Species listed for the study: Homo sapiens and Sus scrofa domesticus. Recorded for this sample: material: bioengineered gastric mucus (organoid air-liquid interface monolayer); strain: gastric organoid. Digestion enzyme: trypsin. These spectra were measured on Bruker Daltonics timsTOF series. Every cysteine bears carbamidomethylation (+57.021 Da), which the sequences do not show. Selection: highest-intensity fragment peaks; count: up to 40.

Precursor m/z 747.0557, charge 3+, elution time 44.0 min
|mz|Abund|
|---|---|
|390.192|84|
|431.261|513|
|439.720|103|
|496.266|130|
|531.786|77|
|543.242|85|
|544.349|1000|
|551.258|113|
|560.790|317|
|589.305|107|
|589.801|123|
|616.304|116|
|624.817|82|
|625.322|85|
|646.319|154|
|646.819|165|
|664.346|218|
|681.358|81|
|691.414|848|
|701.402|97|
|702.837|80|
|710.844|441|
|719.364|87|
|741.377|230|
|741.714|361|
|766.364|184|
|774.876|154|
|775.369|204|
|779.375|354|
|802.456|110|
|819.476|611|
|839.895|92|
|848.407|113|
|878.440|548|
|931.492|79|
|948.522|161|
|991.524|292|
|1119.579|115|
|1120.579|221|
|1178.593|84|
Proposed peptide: VITYAGCITQMYFFILGNK (55%)
What each peak is:
- y4, 431.261
- y5, 544.349
- y6, 691.414
- y11++, 681.358
- b8, 878.440
- prec-NH3+++, 741.377
- prec-NH3+++ 13C, 741.714